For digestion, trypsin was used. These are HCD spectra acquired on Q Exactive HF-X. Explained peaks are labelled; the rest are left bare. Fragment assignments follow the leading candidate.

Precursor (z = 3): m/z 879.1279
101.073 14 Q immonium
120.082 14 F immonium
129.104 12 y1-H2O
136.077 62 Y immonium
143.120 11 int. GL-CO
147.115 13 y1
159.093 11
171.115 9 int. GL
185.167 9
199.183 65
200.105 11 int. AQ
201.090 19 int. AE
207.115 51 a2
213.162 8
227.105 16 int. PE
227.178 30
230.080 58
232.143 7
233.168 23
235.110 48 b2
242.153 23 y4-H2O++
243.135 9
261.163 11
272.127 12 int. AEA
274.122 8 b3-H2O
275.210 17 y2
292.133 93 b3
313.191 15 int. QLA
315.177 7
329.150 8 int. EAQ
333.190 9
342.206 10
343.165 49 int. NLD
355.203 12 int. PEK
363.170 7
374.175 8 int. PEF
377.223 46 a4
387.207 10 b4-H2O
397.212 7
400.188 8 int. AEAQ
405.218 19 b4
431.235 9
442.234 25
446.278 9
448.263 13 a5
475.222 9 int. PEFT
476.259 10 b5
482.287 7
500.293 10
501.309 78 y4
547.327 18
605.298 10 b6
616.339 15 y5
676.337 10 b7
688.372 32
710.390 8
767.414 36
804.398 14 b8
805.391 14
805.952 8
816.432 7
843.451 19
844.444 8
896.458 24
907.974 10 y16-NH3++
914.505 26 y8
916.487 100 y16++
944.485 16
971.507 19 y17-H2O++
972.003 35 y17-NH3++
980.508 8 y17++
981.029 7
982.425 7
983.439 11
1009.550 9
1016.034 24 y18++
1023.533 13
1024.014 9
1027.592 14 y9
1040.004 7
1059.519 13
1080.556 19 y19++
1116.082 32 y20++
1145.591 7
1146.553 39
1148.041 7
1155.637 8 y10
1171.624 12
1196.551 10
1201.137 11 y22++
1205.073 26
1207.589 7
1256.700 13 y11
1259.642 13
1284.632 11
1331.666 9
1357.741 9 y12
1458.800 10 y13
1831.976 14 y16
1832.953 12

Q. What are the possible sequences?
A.
1. YAGLAEAQPEFTTTQLANLDPEKK [secure]

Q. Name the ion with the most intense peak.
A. That's y16++ at m/z 916.487, in other words the last 16 residues (PEFTTTQLANLDPEKK), charge 2+.

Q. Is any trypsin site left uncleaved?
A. No cut occurred after K23, so the count is 1.